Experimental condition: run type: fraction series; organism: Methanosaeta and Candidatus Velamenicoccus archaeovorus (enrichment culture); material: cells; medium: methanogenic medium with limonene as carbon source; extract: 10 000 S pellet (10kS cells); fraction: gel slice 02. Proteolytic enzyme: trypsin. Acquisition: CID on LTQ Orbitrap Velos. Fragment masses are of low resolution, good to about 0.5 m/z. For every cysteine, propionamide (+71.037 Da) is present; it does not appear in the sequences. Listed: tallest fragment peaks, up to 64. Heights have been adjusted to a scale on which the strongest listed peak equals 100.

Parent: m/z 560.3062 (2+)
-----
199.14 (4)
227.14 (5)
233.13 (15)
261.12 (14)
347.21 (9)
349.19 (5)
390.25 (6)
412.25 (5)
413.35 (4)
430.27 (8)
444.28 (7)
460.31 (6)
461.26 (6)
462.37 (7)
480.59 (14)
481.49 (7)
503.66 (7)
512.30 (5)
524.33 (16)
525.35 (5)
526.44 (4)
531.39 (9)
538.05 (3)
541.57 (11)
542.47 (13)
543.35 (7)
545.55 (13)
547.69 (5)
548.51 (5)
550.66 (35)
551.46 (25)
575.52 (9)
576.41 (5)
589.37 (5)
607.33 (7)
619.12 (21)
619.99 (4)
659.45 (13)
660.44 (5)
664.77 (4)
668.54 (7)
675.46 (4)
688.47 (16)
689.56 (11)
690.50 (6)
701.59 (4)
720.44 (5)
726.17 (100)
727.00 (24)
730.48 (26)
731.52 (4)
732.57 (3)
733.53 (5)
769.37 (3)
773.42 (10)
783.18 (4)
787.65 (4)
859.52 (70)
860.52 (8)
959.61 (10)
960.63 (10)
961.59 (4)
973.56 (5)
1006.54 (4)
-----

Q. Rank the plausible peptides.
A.
- LFEAQAIAEK | almost certain, 99%

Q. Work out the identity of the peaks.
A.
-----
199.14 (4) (unassigned)
227.14 (5) (unassigned)
233.13 (15) (a2)
261.12 (14) (b2)
347.21 (9) (y3)
349.19 (5) (unassigned)
390.25 (6) (b3)
412.25 (5) (unassigned)
413.35 (4) (unassigned)
430.27 (8) (y8^2+)
444.28 (7) (unassigned)
460.31 (6) (y4)
461.26 (6) (b4)
462.37 (7) (unassigned)
480.59 (14) (unassigned)
481.49 (7) (unassigned)
503.66 (7) (unassigned)
512.30 (5) (unassigned)
524.33 (16) (unassigned)
525.35 (5) (unassigned)
526.44 (4) (unassigned)
531.39 (9) (y5)
538.05 (3) (unassigned)
541.57 (11) (unassigned)
542.47 (13) (unassigned)
543.35 (7) (unassigned)
545.55 (13) (unassigned)
547.69 (5) (unassigned)
548.51 (5) (unassigned)
550.66 (35) (unassigned)
551.46 (25) (unassigned)
575.52 (9) (unassigned)
576.41 (5) (unassigned)
589.37 (5) (b5)
607.33 (7) (unassigned)
619.12 (21) (unassigned)
619.99 (4) (unassigned)
659.45 (13) (y6)
660.44 (5) (b6)
664.77 (4) (unassigned)
668.54 (7) (unassigned)
675.46 (4) (unassigned)
688.47 (16) (unassigned)
689.56 (11) (unassigned)
690.50 (6) (unassigned)
701.59 (4) (unassigned)
720.44 (5) (unassigned)
726.17 (100) (unassigned)
727.00 (24) (unassigned)
730.48 (26) (y7)
731.52 (4) (y7 iso1)
732.57 (3) (unassigned)
733.53 (5) (unassigned)
769.37 (3) (unassigned)
773.42 (10) (b7)
783.18 (4) (unassigned)
787.65 (4) (unassigned)
859.52 (70) (y8)
860.52 (8) (y8 iso1)
959.61 (10) (unassigned)
960.63 (10) (unassigned)
961.59 (4) (unassigned)
973.56 (5) (b9)
1006.54 (4) (y9)
-----